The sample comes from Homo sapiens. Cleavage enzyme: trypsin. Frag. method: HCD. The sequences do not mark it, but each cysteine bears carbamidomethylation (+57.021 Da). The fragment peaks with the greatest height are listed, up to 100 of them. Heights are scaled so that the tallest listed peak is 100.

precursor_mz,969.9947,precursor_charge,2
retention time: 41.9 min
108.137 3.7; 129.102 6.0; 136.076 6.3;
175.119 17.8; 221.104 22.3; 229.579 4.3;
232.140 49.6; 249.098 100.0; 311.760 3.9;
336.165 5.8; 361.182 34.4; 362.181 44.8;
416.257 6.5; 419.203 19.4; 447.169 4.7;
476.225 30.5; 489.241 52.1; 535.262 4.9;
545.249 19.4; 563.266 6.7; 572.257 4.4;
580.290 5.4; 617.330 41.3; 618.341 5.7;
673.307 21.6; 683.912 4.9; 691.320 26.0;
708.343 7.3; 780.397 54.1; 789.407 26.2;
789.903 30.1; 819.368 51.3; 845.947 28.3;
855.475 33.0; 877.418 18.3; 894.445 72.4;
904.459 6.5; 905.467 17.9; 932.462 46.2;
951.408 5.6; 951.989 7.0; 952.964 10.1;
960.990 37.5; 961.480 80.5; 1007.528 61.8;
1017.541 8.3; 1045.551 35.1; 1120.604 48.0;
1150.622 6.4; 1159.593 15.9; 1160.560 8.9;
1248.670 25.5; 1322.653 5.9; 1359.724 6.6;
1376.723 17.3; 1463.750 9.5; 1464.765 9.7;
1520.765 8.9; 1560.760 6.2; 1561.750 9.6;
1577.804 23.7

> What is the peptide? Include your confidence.
(-17.03)-QHLGGSQQLLNYKQEGR
Confidence: 99%

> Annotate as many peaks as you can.
imm. Y at 136.076, y(1) at 175.119, a(2) at 221.104, y(2) at 232.140, b(2) at 249.098, y(3) at 361.182, b(3) at 362.181, b(4) at 419.203, b(5) at 476.225, y(4) at 489.241, a(6) at 535.262, b(6)-H2O at 545.249, b(6) at 563.266, b(11)++ at 580.290, y(5) at 617.330, b(7)-H2O at 673.307, b(7) at 691.320, y(6) at 780.397, y(14)++ at 789.407, b(14)++ at 789.903, b(8) at 819.368, y(15)++ at 845.947, y(7)-NH3 at 877.418, y(7) at 894.445, a(9) at 904.459, y(16)-H2O++ at 905.467, b(9) at 932.462, precursor-H2O++ at 960.990, precursor-NH3++ at 961.480, y(8) at 1007.528, a(10) at 1017.541, b(10) at 1045.551, y(9) at 1120.604, b(11) at 1159.593, y(10) at 1248.670, b(12) at 1322.653, y(11)-NH3 at 1359.724, y(11) at 1376.723, y(12) at 1463.750, y(12) isotope at 1464.765, y(13) at 1520.765, y(14)-NH3 at 1560.760, b(14)-NH3 at 1561.750, y(14) at 1577.804